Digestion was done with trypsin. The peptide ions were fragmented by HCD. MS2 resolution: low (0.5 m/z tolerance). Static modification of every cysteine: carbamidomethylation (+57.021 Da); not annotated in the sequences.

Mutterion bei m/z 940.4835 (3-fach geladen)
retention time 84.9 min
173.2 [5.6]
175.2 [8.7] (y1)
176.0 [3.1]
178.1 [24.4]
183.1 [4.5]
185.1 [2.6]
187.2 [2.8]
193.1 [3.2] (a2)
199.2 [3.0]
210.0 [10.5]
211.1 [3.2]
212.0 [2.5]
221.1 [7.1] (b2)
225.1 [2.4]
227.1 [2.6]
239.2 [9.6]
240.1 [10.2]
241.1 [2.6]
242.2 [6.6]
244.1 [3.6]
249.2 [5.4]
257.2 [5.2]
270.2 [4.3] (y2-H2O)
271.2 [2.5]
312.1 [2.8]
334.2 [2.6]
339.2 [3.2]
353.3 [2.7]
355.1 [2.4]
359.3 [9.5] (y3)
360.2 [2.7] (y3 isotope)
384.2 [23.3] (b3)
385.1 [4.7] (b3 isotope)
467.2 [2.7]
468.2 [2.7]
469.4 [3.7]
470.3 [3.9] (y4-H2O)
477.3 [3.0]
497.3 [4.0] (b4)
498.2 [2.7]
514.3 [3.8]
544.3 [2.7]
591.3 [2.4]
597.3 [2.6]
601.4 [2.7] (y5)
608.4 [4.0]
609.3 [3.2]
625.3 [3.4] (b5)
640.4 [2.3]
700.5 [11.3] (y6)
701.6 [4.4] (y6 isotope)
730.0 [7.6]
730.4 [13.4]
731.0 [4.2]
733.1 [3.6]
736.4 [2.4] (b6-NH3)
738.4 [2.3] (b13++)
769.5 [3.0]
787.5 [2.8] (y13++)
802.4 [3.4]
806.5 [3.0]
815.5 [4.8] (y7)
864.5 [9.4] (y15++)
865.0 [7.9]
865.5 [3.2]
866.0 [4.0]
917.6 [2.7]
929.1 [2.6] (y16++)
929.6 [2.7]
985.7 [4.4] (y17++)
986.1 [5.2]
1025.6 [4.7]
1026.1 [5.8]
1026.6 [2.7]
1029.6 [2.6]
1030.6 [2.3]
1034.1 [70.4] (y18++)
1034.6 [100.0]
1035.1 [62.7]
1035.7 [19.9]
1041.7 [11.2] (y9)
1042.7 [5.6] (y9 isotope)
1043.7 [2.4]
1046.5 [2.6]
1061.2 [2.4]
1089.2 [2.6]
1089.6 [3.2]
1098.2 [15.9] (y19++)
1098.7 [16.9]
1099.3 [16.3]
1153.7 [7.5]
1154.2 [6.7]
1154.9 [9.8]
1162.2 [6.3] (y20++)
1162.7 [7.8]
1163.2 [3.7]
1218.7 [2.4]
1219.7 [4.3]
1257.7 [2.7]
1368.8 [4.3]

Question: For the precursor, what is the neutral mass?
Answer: 2818.429 Da, found by subtracting 1.00728 from the m/z and multiplying the difference by 3.

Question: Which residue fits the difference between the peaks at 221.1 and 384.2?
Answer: Between the peaks lies a gap of 163.1, matching tyrosine (Y), for which the residue mass is 163.1.

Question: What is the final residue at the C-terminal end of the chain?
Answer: R, that is, arginine.

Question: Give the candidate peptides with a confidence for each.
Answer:
1. YGYLQKPLEGPDNFRPEDVIEALR, 99%

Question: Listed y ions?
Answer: y1, y3, y5, y6, y7, y9, y13, y15, y16, y17, y18, y19 and y20.

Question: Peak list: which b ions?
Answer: b2, b3, b4, b5 and b13.

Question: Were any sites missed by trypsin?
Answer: None.

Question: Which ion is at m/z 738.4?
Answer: The signal at m/z 738.4 corresponds to b13++, namely the first 13 residues (YGYLQKPLEGPDN), charge 2+.